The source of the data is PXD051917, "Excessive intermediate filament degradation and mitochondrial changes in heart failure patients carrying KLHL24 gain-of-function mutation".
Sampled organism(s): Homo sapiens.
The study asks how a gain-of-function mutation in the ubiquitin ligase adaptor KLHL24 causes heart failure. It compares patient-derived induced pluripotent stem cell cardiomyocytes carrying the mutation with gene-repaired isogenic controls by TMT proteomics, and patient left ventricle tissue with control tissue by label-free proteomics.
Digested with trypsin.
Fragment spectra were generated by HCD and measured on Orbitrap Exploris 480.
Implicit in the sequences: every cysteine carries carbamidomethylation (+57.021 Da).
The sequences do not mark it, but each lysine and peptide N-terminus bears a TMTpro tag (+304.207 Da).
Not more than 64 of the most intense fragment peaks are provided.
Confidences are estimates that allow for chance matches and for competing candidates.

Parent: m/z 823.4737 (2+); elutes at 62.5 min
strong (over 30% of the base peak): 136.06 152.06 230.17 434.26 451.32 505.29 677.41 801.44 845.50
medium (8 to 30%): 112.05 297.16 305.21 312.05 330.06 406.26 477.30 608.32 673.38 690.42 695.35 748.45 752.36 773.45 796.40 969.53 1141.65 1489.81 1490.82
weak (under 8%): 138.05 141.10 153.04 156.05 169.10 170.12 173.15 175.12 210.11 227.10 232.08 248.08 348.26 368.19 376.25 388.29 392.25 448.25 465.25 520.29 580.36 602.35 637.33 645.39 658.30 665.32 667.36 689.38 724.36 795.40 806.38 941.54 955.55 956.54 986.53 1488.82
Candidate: EAPAQPAPEK
How sure: very strong, 99%
Competing matches: none found
Modified residues: only the fixed ones | Precursor mass error: -0.2 ppm | Bonds covered: 9 of 9 | Protein match: Splicing factor 3A subunit 2 (SF3A2, Q15428) | Residues: 92-101 | Observed mass: 1644.933 Da
Identified fragments:
* 451.32 = y1
* 580.36 = y2
* 677.41 = y3
* 748.45 = y4
* 845.50 = y5
* 1141.65 = y8
* 434.26 = b1
* 505.29 = b2
* 602.35 = b3
* 673.38 = b4
* 801.44 = b5
* 969.53 = b7
* 955.55 = y6-H2O
* 956.54 = y6-NH3
* 406.26 = a1
* 477.30 = a2
* 645.39 = a4
* 773.45 = a5
* 941.54 = a7
* 141.10 = int(AP-CO)
* 169.10 = int(AP)
* 227.10 = int(PE)
* 297.16 = int(PAQ)
* 368.19 = int(APAQ)
* 465.25 = int(PAQPA)
* 305.21 = whole tag